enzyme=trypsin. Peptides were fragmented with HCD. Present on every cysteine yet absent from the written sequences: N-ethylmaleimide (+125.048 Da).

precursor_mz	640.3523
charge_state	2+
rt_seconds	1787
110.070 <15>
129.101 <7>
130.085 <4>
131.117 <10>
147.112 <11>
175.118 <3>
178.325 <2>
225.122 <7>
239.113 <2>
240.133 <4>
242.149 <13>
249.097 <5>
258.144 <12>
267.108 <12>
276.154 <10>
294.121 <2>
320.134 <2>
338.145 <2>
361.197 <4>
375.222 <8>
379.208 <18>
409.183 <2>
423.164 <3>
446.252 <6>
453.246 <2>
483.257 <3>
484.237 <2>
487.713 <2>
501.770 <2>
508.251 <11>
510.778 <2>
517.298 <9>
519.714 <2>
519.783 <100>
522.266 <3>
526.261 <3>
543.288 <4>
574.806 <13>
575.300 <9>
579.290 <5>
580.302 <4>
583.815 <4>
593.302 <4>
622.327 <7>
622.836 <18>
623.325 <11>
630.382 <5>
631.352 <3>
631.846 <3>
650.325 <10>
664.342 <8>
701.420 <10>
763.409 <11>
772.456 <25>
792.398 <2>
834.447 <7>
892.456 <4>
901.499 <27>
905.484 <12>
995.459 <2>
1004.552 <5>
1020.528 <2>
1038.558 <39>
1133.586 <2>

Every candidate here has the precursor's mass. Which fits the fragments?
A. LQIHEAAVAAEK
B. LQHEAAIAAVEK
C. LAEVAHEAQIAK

B (LQHEAAIAAVEK).

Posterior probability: 99%
Annotation: y1 (147.112); y2 (276.154); y3 (375.222); y5 (517.298); y6 (630.382); y7 (701.420); y8 (772.456); y9 (901.499); y10 (1038.558); y10++ (519.783); y11++ (583.815); b2 (242.149); b3 (379.208); b4 (508.251); b5 (579.290); b6 (650.325); b7 (763.409); b8 (834.447); b9 (905.484); b9++ (453.246); b10 (1004.552); b11 (1133.586); y1-H2O (129.101); y1-NH3 (130.085); y2-H2O (258.144); y10-H2O++ (510.778); y11-H2O++ (574.806); y11-NH3++ (575.300); b2-NH3 (225.122); b3-H2O (361.197); a6 (622.327); prec-H2O++ (631.352); prec-NH3++ (631.846); internal HE-CO (239.113); internal HE-H2O (249.097); internal HE (267.108); internal HEA-H2O (320.134); internal HEA (338.145); internal HEAA (409.183); immonium H (110.070)